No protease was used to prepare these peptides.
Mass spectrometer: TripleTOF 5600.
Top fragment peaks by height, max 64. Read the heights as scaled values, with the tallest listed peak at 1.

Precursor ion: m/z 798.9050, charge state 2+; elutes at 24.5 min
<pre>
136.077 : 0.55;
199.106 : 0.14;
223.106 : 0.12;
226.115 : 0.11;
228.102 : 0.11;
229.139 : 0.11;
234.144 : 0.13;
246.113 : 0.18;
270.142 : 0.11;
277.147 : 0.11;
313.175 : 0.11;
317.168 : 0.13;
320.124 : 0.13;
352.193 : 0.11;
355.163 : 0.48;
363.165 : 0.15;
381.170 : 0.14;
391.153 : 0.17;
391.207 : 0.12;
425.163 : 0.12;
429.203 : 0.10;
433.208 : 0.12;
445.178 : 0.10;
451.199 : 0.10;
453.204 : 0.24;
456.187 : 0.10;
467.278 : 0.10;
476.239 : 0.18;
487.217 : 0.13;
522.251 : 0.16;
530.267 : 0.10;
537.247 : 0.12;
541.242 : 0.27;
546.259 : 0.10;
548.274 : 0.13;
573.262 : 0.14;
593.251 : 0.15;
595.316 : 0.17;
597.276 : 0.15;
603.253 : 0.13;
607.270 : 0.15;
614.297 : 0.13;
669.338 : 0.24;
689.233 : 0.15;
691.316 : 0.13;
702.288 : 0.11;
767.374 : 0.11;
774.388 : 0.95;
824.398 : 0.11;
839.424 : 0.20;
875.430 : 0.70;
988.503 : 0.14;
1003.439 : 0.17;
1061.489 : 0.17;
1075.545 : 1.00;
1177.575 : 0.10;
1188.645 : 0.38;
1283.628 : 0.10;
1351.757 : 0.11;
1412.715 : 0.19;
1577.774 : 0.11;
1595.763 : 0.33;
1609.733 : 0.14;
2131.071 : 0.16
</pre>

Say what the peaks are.
m/z 234.14: y2
m/z 548.27: y4
m/z 774.39: y6
m/z 875.43: y7
m/z 988.50: y8
m/z 1075.55: y9
m/z 1188.65: y10
m/z 246.11: b3
m/z 522.25: b5
m/z 1177.58: b11
m/z 530.27: y4-H2O
m/z 429.20: y7-H2O^2
m/z 228.10: b3-H2O
m/z 391.15: b4-H2O
m/z 199.11: internal TP
m/z 355.16: internal PEQ
m/z 541.24: internal PEQW
m/z 669.34: internal PEQWK
m/z 136.08: imm. Y

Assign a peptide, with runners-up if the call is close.
ASSYLSLTPEQWKS, secure, 99%